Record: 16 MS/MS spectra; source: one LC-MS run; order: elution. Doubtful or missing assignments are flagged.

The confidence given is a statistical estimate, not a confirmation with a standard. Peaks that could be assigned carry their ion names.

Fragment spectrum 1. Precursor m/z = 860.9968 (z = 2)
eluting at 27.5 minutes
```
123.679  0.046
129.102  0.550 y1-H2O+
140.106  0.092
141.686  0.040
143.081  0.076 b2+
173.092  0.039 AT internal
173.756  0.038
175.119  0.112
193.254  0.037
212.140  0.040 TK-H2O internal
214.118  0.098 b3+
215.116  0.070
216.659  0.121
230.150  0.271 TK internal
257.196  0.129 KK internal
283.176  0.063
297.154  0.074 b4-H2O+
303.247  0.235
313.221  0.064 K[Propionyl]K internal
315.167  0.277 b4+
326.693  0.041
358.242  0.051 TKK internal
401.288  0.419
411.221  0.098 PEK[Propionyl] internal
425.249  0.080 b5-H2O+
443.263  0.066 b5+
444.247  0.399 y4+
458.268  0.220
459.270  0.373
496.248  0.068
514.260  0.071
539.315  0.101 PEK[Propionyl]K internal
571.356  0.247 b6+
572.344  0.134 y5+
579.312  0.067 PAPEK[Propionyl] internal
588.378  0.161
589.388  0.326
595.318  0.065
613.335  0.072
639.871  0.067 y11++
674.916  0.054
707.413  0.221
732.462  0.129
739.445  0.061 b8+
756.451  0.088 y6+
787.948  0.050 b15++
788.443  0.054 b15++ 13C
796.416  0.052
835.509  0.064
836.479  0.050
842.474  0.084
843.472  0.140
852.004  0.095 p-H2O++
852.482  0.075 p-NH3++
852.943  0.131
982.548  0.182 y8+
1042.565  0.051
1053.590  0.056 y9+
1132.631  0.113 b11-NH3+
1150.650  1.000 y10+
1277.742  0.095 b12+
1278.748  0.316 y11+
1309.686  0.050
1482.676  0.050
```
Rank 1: AAATKKPAPEK[Propionyl]KPAEK
Confidence in the match: 0.85
Calculated mass: 1719.9883 Da
Precursor mass error: -5.4 ppm
Backbone bonds with an ion: 11 of 15
Species: Homo sapiens
Neutral mass: 1719.979 Da
Order not fixed by the main ion series: P9-E10, P13-E15

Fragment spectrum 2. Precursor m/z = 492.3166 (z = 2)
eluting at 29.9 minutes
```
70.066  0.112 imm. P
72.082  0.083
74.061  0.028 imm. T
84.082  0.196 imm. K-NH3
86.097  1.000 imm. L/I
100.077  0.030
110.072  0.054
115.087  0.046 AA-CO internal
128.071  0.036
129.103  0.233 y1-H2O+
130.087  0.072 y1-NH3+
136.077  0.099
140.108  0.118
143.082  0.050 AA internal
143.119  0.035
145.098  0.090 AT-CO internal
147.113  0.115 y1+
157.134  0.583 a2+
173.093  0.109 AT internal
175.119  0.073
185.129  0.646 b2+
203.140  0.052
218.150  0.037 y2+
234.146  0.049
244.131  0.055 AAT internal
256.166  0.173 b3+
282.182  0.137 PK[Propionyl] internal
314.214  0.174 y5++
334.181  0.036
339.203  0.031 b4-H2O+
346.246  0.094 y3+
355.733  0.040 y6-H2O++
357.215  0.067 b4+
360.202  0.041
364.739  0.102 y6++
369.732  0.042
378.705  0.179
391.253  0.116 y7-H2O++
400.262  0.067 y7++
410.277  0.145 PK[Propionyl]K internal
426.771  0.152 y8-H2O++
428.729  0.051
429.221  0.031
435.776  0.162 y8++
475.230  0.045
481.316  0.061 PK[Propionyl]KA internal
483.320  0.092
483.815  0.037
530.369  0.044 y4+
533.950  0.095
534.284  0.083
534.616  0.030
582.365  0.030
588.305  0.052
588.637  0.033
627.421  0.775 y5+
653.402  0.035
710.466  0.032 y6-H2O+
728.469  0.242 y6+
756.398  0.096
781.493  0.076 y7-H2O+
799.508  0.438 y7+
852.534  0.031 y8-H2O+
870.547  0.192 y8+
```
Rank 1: LAATPK[Propionyl]KAK
Confidence in the match: 0.85
Calculated mass: 982.6175 Da
Precursor mass error: +1.1 ppm
Backbone bonds with an ion: 8 of 8
Species: Homo sapiens
Neutral mass: 982.619 Da
Order not fixed by the main ion series: none

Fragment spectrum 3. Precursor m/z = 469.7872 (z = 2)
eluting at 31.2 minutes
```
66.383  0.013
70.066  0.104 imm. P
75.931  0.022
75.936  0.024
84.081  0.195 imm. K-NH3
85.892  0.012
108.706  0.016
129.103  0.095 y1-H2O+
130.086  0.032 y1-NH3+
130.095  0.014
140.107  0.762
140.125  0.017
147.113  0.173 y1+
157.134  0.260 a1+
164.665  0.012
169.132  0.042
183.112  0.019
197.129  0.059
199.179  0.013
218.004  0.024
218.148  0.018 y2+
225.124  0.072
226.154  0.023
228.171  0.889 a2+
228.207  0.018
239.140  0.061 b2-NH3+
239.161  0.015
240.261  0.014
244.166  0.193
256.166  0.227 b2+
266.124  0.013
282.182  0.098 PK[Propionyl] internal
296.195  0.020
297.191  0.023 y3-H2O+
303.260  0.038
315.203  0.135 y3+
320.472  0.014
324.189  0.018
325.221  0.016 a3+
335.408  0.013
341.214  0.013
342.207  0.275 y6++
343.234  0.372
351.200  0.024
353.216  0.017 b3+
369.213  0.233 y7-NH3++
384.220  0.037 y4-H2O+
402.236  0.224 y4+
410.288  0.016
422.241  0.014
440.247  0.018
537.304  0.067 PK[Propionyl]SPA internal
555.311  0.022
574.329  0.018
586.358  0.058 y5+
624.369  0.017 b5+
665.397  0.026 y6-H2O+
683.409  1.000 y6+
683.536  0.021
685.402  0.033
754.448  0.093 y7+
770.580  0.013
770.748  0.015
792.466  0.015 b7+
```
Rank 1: K[Propionyl]APK[Propionyl]SPAK
Confidence in the match: 0.90
Calculated mass: 937.5597 Da
Precursor mass error: +0.2 ppm
Backbone bonds with an ion: 7 of 7
Species: Homo sapiens
Neutral mass: 937.560 Da
Order not fixed by the main ion series: none

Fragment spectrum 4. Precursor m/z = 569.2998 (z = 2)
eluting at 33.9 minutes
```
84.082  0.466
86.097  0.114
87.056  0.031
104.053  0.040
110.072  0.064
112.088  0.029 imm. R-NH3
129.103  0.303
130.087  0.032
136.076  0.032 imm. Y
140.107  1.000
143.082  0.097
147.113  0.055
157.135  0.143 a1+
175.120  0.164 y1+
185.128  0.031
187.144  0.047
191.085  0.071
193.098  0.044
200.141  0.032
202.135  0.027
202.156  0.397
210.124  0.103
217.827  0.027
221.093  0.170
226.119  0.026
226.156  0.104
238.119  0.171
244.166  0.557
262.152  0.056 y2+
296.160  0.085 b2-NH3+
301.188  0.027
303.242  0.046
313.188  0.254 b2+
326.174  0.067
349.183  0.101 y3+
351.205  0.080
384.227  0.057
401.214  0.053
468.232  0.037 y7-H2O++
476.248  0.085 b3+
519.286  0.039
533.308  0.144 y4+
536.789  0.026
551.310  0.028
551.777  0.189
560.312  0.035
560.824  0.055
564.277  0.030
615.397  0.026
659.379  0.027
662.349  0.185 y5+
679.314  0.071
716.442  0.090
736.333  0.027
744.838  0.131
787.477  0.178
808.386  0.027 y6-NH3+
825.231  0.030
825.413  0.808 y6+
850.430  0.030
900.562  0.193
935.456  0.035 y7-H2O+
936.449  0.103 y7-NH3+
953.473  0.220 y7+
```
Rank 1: K[Propionyl]QYEK[Propionyl]SSR
Confidence in the match: 0.80
Other candidates: [Propionyl]-KQYEK[Propionyl]SSR 0.10
Species: Homo sapiens
Neutral mass: 1136.585 Da

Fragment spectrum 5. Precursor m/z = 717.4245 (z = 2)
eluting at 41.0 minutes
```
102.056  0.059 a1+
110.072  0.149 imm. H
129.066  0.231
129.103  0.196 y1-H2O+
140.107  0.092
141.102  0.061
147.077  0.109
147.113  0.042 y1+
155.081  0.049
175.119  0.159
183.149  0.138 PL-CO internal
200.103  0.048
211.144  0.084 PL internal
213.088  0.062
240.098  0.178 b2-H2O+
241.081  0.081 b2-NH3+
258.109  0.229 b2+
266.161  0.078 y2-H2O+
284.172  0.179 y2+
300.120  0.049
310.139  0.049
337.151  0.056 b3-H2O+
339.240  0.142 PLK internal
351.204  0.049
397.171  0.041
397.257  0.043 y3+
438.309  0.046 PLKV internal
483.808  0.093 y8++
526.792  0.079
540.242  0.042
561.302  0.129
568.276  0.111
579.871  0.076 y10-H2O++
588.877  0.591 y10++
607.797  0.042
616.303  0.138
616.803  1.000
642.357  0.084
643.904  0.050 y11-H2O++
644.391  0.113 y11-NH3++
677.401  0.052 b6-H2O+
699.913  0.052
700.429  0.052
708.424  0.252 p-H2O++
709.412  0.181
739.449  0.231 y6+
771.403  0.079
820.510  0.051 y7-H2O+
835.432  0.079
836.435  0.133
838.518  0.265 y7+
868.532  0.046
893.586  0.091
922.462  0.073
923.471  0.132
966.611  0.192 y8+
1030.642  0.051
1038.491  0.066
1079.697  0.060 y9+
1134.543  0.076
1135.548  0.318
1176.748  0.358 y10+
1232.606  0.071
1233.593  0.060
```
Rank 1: EQPLKVSK[Propionyl]ALHK
Confidence in the match: 0.90
Calculated mass: 1432.8402 Da
Precursor mass error: -4.0 ppm
Backbone bonds with an ion: 8 of 11
Species: Bos taurus
Neutral mass: 1432.834 Da
Order not fixed by the main ion series: E1-Q2, S7-A9

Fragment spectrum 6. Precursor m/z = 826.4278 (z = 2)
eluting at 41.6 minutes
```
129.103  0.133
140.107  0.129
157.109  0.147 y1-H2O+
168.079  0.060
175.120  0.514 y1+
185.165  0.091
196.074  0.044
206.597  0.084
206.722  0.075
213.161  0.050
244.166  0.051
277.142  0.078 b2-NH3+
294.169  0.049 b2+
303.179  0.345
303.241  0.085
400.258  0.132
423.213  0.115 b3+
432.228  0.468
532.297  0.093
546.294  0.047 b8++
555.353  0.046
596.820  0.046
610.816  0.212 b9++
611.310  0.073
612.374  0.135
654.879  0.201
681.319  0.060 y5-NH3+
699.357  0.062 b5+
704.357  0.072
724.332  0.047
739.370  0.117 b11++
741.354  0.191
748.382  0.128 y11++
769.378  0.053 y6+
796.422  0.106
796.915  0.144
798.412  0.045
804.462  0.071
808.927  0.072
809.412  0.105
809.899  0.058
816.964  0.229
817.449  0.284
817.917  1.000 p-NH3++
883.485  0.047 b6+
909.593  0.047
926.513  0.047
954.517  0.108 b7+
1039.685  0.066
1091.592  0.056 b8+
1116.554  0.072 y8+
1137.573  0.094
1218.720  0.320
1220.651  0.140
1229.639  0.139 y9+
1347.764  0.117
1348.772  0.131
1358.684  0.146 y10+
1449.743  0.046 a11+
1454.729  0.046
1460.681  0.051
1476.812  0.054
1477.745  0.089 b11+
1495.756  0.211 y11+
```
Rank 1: RHELYK[Propionyl]AHEWAR
Confidence in the match: 0.90
Calculated mass: 1650.8379 Da
Precursor mass error: +1.9 ppm
Backbone bonds with an ion: 10 of 11
Species: Homo sapiens
Neutral mass: 1650.841 Da
Order not fixed by the main ion series: W10-A11

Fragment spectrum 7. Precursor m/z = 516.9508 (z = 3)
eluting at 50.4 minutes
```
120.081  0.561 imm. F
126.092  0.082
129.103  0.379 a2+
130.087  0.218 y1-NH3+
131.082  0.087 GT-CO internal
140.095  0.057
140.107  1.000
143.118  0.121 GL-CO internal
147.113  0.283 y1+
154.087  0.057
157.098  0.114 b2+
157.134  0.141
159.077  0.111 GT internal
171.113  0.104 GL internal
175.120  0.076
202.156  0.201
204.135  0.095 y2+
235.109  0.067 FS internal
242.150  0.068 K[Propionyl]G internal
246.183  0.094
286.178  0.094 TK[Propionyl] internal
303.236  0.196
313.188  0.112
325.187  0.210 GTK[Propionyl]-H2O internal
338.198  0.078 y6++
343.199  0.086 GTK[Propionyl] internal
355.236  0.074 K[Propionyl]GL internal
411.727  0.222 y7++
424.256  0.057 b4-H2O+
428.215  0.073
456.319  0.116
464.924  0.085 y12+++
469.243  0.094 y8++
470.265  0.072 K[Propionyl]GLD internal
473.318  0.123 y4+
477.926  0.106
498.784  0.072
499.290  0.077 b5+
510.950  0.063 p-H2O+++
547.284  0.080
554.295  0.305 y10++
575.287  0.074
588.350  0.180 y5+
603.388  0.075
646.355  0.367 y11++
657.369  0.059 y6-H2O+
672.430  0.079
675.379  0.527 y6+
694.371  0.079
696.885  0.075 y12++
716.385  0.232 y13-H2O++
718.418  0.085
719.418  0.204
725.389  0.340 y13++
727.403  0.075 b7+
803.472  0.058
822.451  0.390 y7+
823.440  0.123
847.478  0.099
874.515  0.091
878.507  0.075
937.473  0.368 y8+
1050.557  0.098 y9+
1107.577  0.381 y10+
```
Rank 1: VGTK[Propionyl]GLDFSDRIGK
Confidence in the match: 0.90
Calculated mass: 1547.8308 Da
Precursor mass error: -0.1 ppm
Backbone bonds with an ion: 12 of 13
Species: Homo sapiens
Neutral mass: 1547.831 Da
Order not fixed by the main ion series: R11-I12

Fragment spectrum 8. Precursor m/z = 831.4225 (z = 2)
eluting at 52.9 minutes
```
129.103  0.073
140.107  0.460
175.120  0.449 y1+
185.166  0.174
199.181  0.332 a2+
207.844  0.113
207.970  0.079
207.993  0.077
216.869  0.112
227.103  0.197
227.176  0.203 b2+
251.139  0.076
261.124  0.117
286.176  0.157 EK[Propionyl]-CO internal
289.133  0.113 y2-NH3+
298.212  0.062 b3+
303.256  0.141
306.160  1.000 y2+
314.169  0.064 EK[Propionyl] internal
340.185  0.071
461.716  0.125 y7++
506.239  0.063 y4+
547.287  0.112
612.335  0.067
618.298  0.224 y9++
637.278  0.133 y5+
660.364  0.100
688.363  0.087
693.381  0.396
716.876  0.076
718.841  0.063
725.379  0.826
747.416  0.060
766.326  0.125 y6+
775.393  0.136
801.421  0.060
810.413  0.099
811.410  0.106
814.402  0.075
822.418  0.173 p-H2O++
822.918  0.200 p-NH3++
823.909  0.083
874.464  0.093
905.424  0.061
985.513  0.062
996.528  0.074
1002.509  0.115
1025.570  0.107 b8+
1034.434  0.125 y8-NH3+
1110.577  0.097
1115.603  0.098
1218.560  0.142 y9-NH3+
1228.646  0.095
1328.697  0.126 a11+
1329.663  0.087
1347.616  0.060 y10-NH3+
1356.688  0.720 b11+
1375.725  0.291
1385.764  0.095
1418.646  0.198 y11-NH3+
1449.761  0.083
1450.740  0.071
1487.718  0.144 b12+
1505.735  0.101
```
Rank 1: LLAEK[Propionyl]EREMAEMR
Confidence in the match: 0.90
Calculated mass: 1660.8277 Da
Precursor mass error: +1.7 ppm
Backbone bonds with an ion: 9 of 12
Species: Homo sapiens
Neutral mass: 1660.830 Da
Order not fixed by the main ion series: K5-E6, A10-E11

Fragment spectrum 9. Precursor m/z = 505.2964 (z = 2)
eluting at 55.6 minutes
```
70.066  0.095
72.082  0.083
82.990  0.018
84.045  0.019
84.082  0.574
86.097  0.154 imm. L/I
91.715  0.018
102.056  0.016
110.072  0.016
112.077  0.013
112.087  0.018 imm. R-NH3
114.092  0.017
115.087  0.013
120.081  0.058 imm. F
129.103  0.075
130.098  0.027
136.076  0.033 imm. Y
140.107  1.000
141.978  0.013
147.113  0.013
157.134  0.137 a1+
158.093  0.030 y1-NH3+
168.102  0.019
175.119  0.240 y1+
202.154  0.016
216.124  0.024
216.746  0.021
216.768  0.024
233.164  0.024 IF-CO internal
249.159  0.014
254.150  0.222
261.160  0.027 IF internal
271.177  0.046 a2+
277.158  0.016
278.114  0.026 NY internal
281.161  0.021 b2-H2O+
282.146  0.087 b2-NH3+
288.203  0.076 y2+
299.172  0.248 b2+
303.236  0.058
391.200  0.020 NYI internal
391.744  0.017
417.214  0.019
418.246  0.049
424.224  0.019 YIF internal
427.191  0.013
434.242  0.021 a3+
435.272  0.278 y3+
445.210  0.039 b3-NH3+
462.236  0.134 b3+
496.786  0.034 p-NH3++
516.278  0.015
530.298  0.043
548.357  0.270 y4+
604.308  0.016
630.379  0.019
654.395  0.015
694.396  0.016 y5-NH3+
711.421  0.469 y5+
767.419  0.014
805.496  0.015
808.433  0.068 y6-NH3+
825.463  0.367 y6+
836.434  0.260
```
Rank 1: K[Propionyl]NYIFLR
Confidence in the match: 0.70
Other candidates: [Propionyl]-KNYIFLR 0.20
Species: Homo sapiens
Neutral mass: 1008.578 Da

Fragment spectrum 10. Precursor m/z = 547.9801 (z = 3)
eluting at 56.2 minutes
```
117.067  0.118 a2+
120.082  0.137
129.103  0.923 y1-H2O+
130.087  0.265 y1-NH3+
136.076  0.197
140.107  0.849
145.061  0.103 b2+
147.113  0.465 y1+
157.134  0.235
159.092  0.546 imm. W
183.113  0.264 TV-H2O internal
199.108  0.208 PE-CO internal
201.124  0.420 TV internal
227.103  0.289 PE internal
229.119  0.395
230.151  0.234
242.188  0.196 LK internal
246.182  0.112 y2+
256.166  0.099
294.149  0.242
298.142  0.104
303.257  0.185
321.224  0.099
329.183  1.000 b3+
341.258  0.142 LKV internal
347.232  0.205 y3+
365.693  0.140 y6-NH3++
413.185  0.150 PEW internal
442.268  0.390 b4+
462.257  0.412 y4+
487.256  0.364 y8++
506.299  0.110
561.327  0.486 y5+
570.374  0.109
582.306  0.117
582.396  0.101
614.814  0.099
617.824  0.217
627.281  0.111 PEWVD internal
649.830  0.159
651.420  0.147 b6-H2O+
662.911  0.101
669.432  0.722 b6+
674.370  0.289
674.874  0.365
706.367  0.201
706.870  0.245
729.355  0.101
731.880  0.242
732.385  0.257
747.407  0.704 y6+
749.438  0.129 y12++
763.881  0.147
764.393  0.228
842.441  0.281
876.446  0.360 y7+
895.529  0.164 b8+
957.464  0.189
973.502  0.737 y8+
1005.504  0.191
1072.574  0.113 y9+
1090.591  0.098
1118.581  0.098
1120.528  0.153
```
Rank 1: SGK[Propionyl]LKVPEWVDTVK
Confidence in the match: 0.90
Calculated mass: 1640.9138 Da
Precursor mass error: +2.9 ppm
Backbone bonds with an ion: 12 of 13
Species: Homo sapiens
Neutral mass: 1640.918 Da
Order not fixed by the main ion series: S1-G2

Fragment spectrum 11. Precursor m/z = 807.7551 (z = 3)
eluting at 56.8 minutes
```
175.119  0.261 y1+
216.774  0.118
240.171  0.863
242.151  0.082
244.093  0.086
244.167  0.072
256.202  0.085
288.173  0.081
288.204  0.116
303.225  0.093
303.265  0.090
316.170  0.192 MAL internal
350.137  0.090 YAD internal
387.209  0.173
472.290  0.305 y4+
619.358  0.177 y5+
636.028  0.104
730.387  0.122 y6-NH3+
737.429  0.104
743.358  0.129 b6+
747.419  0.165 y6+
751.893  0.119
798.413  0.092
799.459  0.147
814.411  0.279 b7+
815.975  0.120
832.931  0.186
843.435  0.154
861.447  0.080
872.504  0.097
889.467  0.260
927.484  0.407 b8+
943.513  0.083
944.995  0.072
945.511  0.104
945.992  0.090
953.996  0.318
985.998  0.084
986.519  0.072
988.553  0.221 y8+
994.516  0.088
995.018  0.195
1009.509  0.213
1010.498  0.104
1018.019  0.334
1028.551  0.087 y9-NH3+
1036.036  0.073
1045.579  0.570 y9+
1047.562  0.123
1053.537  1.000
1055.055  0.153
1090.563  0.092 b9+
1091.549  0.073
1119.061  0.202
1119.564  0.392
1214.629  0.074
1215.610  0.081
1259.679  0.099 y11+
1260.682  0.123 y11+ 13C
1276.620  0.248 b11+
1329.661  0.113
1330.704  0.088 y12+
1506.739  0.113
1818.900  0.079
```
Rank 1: NRVQNMALYADVGGK[Propionyl]QFPVTR as its M+1 isotope
Confidence in the match: 0.90
Calculated mass: 2419.2430 Da
Backbone bonds with an ion: 12 of 20
Species: Homo sapiens
Neutral mass: 2420.243 Da (M+1 peak)
Order not fixed by the main ion series: N1-M6, G14-K15, P18-T20

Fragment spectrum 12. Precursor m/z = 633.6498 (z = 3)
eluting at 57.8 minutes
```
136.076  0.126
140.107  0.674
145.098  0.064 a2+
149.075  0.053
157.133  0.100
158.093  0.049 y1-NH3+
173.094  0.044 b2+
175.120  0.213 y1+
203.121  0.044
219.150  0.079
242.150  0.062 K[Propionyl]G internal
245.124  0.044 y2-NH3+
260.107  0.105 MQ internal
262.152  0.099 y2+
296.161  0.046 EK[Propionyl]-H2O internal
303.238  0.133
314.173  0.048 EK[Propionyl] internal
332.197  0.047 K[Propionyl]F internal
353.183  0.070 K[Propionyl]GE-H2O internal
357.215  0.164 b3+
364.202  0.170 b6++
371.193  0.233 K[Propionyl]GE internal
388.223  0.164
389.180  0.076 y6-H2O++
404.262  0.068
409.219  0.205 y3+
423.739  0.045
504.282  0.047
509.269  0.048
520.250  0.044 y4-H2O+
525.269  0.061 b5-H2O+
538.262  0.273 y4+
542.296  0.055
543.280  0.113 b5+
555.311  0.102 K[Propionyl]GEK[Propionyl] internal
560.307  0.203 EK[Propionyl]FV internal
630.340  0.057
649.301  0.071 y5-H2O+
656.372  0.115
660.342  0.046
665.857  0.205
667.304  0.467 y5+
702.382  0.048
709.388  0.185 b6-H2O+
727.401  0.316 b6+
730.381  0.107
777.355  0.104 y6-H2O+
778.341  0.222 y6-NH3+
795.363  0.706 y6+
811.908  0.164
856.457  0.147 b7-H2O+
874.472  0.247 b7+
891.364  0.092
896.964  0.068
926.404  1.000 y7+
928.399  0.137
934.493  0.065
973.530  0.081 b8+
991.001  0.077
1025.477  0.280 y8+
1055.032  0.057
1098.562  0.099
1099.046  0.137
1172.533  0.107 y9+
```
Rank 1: TAK[Propionyl]GEK[Propionyl]FVMQEEFSR
Confidence in the match: 0.85
Calculated mass: 1897.9244 Da
Precursor mass error: +1.7 ppm
Backbone bonds with an ion: 12 of 14
Species: Homo sapiens
Neutral mass: 1897.928 Da
Order not fixed by the main ion series: T1-A2, G4-E5

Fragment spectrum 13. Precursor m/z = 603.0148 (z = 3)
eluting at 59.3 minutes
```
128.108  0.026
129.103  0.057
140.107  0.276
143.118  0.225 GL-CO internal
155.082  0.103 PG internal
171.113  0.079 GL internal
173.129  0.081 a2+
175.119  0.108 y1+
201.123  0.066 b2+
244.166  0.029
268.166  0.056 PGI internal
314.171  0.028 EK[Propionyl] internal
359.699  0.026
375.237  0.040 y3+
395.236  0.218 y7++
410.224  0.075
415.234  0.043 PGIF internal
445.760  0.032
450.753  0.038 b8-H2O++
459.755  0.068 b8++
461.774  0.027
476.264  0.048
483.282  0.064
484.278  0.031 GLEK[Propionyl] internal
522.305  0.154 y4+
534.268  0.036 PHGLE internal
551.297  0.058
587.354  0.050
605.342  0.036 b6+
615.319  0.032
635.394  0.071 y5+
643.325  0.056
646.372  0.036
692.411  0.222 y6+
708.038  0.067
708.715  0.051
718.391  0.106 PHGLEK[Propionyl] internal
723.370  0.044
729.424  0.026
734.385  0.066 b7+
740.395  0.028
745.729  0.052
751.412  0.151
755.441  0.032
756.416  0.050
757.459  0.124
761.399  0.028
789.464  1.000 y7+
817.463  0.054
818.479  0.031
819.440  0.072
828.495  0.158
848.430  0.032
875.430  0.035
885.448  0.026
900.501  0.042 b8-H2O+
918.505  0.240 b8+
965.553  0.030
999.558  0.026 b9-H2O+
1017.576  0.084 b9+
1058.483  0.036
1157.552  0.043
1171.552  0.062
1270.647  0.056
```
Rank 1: VTPHGLEK[Propionyl]VPGIFISR as its M+1 isotope
Confidence in the match: 0.90
Calculated mass: 1805.0200 Da
Backbone bonds with an ion: 10 of 15
Neutral mass: 1806.023 Da (M+1 peak)
Order not fixed by the main ion series: V1-T2, P3-L6, I14-S15

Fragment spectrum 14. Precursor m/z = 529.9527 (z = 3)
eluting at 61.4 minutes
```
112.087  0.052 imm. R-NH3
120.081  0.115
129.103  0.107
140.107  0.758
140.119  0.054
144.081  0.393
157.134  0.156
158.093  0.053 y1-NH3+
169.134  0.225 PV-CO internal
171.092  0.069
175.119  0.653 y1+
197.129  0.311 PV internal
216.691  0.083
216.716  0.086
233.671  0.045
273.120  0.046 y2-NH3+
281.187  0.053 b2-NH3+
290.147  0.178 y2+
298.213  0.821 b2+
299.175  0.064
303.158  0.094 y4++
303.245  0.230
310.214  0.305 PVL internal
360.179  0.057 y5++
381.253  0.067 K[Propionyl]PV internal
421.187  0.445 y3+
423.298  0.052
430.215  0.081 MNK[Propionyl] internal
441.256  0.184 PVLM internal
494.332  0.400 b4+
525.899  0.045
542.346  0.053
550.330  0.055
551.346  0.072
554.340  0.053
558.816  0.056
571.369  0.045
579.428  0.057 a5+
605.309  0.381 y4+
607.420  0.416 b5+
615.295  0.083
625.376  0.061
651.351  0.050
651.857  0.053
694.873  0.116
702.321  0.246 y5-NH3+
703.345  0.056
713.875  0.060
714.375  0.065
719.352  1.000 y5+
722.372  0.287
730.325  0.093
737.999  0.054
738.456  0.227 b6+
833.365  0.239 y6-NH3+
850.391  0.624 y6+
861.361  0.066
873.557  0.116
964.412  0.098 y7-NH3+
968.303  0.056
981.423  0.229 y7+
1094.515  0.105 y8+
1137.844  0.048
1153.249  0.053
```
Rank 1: IK[Propionyl]PVLMMNK[Propionyl]MDR
Confidence in the match: 0.85
Calculated mass: 1586.8347 Da
Precursor mass error: +1.0 ppm
Backbone bonds with an ion: 9 of 11
Species: Homo sapiens
Neutral mass: 1586.836 Da
Order not fixed by the main ion series: I1-K2, P3-V4

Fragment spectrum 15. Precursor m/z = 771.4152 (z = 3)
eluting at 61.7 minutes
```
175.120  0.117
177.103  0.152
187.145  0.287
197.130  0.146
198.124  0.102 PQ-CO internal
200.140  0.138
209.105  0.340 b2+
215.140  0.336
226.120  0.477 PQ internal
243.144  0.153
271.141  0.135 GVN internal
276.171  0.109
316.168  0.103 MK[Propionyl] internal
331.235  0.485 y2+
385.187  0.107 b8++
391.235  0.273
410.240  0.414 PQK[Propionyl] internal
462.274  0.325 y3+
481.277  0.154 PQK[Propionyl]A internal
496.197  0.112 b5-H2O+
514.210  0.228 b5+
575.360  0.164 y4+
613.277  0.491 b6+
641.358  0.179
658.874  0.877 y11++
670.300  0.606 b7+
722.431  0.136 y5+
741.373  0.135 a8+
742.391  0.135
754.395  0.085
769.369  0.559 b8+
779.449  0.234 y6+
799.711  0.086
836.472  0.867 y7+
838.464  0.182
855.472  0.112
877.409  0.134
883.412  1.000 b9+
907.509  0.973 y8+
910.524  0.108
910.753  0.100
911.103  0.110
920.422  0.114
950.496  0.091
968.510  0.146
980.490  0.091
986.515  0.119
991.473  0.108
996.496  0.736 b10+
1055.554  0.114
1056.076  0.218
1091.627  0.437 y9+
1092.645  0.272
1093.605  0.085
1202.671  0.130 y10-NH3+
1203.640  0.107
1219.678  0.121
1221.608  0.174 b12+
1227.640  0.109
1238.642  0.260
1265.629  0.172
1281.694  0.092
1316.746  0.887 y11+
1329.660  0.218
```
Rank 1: AHSSMVGVNLPQK[Propionyl]AGGFLMK[Propionyl]K
Confidence in the match: 0.90
Calculated mass: 2311.2181 Da
Precursor mass error: +2.5 ppm
Backbone bonds with an ion: 15 of 20
Species: Homo sapiens
Neutral mass: 2311.224 Da
Order not fixed by the main ion series: A1-H2, S3-M5, P11-Q12, K20-K21

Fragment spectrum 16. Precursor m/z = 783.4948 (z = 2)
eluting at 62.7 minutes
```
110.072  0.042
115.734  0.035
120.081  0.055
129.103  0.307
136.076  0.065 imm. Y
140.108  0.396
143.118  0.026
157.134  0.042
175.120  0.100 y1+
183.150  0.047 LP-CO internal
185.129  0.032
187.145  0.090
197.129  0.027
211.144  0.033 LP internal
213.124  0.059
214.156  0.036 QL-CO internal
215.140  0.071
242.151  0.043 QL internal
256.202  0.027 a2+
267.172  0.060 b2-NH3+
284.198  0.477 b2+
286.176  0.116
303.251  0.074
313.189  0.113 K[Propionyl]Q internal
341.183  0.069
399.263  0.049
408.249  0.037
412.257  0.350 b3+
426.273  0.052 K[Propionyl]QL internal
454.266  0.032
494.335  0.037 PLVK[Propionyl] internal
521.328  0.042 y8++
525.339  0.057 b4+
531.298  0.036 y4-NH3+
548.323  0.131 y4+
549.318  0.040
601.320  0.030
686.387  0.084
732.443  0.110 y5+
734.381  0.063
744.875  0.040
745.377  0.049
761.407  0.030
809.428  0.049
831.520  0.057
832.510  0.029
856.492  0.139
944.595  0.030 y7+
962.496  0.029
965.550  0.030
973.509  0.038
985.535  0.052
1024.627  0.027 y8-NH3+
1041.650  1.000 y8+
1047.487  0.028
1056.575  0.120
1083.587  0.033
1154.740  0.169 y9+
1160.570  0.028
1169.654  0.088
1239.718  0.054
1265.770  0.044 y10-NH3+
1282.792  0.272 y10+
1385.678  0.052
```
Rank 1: VK[Propionyl]QLPLVK[Propionyl]PYLR
Confidence in the match: 0.90
Calculated mass: 1564.9705 Da
Precursor mass error: +2.9 ppm
Backbone bonds with an ion: 7 of 11
Species: Homo sapiens
Neutral mass: 1564.975 Da
Order not fixed by the main ion series: V1-K2, L6-V7, P9-L11

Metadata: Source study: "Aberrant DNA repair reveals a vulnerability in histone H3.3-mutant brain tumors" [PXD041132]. organism=Homo sapiens. Recorded for this sample: strain: U2OS; material: cells (histone gel bands from total extract). The proteins underwent trypsin digestion. Spectra were recorded on Q Exactive HF using HCD fragmentation.